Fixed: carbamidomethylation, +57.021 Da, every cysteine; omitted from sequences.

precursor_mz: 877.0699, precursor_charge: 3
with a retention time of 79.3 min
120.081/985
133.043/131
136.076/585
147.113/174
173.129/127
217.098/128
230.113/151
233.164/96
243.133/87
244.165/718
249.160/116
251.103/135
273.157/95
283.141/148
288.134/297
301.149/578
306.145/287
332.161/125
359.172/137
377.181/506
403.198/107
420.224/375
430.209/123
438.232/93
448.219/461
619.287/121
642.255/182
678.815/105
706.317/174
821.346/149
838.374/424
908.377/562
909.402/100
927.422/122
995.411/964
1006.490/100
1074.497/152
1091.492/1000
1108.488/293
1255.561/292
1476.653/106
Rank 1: FSAAAPPACTDITAFLSSDSSCQPK (confident, 99%)
Mods: only the fixed ones; Theoretical neutral mass: 2628.1836 Da; Error: +1.6 ppm; Explained intensity: 76%; Backbone bonds with an ion: 12 of 24; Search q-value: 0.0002; From protein: DNA polymerase eta (Polh, Q9JJN0); Protein positions: 428-452; Taxon: Mus musculus; Precursor neutral mass: 2628.188 Da; Order taken from the database: F1-A3, P6-A14, S21-Q23
Interpreted peaks:
120.081/985 = imm(F)
133.043/131 = imm(C(cam))
136.076/585 = unassigned
147.113/174 = y1
173.129/127 = unassigned
217.098/128 = b2-H2O
230.113/151 = internal-SAA
233.164/96 = unassigned
243.133/87 = unassigned
244.165/718 = y2
249.160/116 = unassigned
251.103/135 = unassigned
273.157/95 = unassigned
283.141/148 = unassigned
288.134/297 = b3-H2O
301.149/578 = internal-SAAA
306.145/287 = b3
332.161/125 = unassigned
359.172/137 = b4-H2O
377.181/506 = b4
403.198/107 = unassigned
420.224/375 = a5
430.209/123 = b5-H2O
438.232/93 = unassigned
448.219/461 = b5
619.287/121 = y5
642.255/182 = internal-PPACTD
678.815/105 = unassigned
706.317/174 = y6
821.346/149 = y7
838.374/424 = unassigned
908.377/562 = y8
909.402/100 = unassigned
927.422/122 = unassigned
995.411/964 = y9
1006.490/100 = unassigned
1074.497/152 = unassigned
1091.492/1000 = y20++
1108.488/293 = y10
1255.561/292 = y11
1476.653/106 = unassigned

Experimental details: The specimen is from Mus musculus. Conditions of this sample: strain: mHippoE-2; material: hippocampal cell line lysate; extract: RNA pulldown, streptavidin-agarose, biotin elution. Protease: trypsin. MS instrument: Q Exactive HF.